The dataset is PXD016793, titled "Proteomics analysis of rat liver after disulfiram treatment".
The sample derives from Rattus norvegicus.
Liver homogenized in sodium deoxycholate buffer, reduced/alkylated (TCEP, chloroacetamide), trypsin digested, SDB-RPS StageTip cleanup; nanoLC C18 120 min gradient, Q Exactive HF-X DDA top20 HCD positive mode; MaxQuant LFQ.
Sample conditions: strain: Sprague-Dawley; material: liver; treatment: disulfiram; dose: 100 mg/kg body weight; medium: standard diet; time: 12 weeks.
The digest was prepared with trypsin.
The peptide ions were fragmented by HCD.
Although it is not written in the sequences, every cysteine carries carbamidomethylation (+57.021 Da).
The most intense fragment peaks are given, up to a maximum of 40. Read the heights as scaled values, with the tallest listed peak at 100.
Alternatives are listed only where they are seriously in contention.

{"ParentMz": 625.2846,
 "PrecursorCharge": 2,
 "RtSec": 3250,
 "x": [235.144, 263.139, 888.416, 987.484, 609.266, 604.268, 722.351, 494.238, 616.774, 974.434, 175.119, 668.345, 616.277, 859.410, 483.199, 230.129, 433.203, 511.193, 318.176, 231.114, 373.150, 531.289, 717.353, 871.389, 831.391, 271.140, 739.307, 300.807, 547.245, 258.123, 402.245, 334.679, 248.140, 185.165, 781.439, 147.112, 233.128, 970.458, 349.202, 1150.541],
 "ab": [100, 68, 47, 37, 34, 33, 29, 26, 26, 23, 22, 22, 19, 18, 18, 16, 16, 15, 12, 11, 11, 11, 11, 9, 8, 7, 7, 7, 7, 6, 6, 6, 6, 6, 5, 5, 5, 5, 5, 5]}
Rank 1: QFDHLDSTMR (confidence 99%)
Modifications: none; Formula: C52H80N16O18S; Precursor mass error: -0.9 ppm; Cleavages seen: 6 of 9; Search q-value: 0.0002; Protein: Formimidoyltransferase-cyclodeaminase (Ftcd, O88618); Protein's organism: Rattus norvegicus; Neutral mass: 1248.555 Da; Order not fixed by the main ion series: Q1-F2, S7-M9
Annotated peaks: 175.119: y1+, 248.140: a2+, 258.123: b2-H2O+, 373.150: b3-H2O+, 494.238: y4+, 511.193: b4-NH3+, 609.266: y5+, 616.277: prec-H2O++, 616.774: prec-NH3++, 722.351: y6+, 739.307: b6-NH3+, 859.410: y7+, 974.434: y8+